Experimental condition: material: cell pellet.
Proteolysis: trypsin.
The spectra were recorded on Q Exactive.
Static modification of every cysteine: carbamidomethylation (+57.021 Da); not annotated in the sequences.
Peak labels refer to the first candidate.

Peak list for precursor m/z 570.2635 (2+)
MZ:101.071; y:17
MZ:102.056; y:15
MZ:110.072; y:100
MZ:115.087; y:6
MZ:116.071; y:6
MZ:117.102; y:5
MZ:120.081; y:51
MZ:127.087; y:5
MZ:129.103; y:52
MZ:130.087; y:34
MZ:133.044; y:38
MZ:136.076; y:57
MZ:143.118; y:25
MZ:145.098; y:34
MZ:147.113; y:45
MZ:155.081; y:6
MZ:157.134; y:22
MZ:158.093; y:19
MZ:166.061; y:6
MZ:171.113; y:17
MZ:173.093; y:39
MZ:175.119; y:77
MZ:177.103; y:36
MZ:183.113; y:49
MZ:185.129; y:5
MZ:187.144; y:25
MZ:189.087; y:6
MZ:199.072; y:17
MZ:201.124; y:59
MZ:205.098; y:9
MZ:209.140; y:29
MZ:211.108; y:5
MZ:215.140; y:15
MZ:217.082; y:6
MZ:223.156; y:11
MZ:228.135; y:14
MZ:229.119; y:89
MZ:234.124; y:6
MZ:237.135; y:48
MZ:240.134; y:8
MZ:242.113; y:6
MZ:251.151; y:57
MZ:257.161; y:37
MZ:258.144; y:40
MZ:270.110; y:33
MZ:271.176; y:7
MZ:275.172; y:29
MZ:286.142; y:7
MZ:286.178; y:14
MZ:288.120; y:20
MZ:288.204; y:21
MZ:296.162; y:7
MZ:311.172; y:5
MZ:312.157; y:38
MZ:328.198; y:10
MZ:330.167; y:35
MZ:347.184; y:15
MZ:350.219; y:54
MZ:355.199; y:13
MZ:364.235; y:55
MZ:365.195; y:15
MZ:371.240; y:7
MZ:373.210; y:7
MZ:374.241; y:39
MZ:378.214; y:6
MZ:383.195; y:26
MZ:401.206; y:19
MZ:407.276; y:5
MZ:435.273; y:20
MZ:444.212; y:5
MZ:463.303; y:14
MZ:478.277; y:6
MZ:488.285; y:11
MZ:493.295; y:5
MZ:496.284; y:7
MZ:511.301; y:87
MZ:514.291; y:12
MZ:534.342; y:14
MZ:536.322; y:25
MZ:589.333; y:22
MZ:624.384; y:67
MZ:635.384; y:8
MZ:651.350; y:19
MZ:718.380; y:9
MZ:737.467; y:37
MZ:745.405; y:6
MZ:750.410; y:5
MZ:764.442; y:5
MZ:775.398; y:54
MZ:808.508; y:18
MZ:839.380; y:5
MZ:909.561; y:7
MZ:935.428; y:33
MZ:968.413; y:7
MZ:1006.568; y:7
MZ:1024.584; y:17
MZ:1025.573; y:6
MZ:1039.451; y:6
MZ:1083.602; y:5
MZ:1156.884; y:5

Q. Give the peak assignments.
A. 175.119 [y1], 288.204 [y2], 488.285 [y4], 589.333 [y5], 718.380 [y6], 775.398 [y7], 935.428 [y8], 205.098 [b2], 158.093 [y1-17], 271.176 [y2-17], 177.103 [a2], 102.056 [imm. E], 120.081 [imm. F], 133.044 [imm. C(cam)]

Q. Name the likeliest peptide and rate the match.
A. GFCGETAELR
Confidence in the match: 99%
Probably co-isolated: LDTAIIHVQK (2+, m/z 569.34): 147.113 [y1], 229.119 [b2], 275.172 [y2], 330.167 [b3], 374.241 [y3], 401.206 [b4], 511.301 [y4], 514.291 [b5], 624.384 [y5], 737.467 [y6], 808.508 [y7], 909.561 [y8], 1024.584 [y9]